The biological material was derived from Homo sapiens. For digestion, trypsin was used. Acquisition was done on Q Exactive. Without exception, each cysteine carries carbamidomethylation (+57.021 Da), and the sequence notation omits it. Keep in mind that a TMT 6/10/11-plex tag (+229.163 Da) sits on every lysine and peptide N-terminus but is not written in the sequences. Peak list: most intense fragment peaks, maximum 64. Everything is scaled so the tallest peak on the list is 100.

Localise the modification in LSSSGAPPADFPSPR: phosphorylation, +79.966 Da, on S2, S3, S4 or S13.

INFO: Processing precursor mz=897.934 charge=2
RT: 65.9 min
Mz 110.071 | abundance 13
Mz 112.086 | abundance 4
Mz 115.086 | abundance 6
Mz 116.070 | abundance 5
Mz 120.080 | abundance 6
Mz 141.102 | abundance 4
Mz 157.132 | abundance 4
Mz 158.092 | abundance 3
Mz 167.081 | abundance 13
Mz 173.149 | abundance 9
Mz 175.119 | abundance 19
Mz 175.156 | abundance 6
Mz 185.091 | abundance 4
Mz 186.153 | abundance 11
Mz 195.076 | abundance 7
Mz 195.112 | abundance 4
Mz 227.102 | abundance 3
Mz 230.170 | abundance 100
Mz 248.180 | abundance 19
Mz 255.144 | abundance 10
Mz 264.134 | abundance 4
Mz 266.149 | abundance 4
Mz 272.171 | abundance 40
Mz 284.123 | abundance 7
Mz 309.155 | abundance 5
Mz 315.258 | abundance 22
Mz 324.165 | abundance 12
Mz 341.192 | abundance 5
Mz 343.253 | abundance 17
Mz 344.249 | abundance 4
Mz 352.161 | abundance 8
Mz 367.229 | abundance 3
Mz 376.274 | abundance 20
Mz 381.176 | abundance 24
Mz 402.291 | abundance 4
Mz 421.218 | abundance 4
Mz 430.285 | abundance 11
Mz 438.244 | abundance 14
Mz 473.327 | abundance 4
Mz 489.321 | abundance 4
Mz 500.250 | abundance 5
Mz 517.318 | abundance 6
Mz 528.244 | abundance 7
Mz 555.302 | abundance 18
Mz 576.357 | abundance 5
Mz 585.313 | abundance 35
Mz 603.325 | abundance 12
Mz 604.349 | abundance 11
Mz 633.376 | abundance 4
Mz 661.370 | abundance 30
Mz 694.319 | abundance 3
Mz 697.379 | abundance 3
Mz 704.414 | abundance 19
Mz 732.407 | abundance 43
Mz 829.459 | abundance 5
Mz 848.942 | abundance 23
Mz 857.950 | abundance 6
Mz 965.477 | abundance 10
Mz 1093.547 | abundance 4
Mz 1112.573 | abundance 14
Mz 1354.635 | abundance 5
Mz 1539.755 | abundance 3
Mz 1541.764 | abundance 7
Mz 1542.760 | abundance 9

The modification must be on S13, not on S4, to fit b5 at 661.370, b6 at 732.407 and b10 at 1112.573. There is a fit between b5 at 661.370, b6 at 732.407 and b10 at 1112.573 and S13, and none between b5 at 661.370, b6 at 732.407 and b10 at 1112.573 and S3. Putting the modification on S13 matches b5 at 661.370, b6 at 732.407 and b10 at 1112.573; putting it on S2 does not. The site is S13, and the peptide is written LSSSGAPPADFPS[Phospho]PR.

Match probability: 99%
Ion assignments: 230.170 cleaved tag; 732.407 b6; 272.171 y2; 585.313 y5-H3PO4; 661.370 b5; 381.176 internal-PPAD; 848.942 precursor-H3PO4++; 315.258 a1; 704.414 a6; 175.119 y1; 343.253 b1; 438.244 y4-H3PO4; 1112.573 b10; 430.285 b2; 604.349 b4; 965.477 y9-H3PO4; 255.144 y2-NH3; 528.244 internal-PPADF; 284.123 internal-PAD; 120.080 F immonium; 517.318 b3; 576.357 a4; 341.192 y3-H3PO4; 1354.635 y14-H3PO4; 829.459 b7; 1093.547 y11-H3PO4; 112.086 R-NH3 immonium; 402.291 a2; 489.321 a3; 266.149 internal-APP; 195.112 internal-PP; 633.376 a5; 158.092 y1-NH3